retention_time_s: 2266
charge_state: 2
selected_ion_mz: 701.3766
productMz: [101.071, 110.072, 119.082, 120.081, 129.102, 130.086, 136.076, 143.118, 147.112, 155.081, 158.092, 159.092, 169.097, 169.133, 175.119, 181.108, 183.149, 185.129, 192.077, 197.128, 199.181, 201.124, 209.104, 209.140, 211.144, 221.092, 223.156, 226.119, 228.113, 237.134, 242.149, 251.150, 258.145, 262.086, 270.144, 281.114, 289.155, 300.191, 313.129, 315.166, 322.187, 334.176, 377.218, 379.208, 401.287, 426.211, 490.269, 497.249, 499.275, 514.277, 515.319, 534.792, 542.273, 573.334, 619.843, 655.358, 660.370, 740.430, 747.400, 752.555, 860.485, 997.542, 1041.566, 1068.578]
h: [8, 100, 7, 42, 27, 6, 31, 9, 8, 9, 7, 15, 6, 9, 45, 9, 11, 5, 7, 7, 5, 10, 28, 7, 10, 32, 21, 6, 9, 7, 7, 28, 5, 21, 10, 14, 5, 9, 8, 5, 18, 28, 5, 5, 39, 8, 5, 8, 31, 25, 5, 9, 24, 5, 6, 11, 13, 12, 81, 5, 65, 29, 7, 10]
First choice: YGLAHLSSGDLLR
Match confidence: near certain
PTMs: none
Error: -1.8 ppm
Measured neutral mass: 1400.739 Da
Peak identities: 175.119: y1 +R; 401.287: y3 +LL; 573.334: y5 +GD; 660.370: y6 +S; 747.400: y7 +S; 860.485: y8 +L; 997.542: y9 +H; 499.275: y9(2+); 1068.578: y10 +A; 534.792: y10(2+); 619.843: y12(2+) +GL; 221.092: b2 +YG; 334.176: b3 +L; 542.273: b5 +AH; 655.358: b6 +L; 158.092: y1-17; 490.269: y9-18(2+); 514.277: a5; 181.108: AH-28 internal; 185.129: LA internal; 201.124: LS internal; 209.104: AH internal; 223.156: HL-28 internal; 242.149: GLA internal; 251.150: HL internal; 322.187: LAH internal; 379.208: GLAH internal; 110.072: Imm-H; 136.076: Imm-Y

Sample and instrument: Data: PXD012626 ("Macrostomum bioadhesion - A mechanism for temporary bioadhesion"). Sample organism: Macrostomum lignano. Sample conditions: strain: DV1. Digested with trypsin. These are HCD spectra acquired on Q Exactive.